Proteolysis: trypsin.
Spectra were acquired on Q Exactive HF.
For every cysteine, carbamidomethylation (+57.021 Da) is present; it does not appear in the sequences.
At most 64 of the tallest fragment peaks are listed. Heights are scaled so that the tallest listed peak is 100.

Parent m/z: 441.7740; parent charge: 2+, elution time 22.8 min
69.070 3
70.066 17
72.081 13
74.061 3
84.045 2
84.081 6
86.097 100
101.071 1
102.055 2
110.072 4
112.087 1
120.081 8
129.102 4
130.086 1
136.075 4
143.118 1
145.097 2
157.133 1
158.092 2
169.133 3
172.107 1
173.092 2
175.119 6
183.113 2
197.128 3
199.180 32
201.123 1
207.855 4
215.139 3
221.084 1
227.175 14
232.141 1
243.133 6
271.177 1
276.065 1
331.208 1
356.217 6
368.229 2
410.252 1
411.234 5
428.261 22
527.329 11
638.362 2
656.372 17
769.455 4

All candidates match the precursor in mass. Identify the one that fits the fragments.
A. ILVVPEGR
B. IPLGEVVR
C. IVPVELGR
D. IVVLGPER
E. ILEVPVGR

Answer: E

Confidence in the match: 0.99
Explained peaks: 70.066 imm. P, 72.081 imm. V, 84.045 imm. E-H2O, 86.097 imm. L/I, 102.055 imm. E, 112.087 imm. R-NH3, 158.092 y1-NH3, 169.133 int. VP-CO, 175.119 y1, 197.128 int. VP, 199.180 a2, 215.139 int. LE-CO, 227.175 b2, 232.141 y2, 243.133 int. LE, 331.208 y3, 356.217 b3, 410.252 y4-H2O, 411.234 y4-NH3, 428.261 y4, 527.329 y5, 638.362 y6-H2O, 656.372 y6, 769.455 y7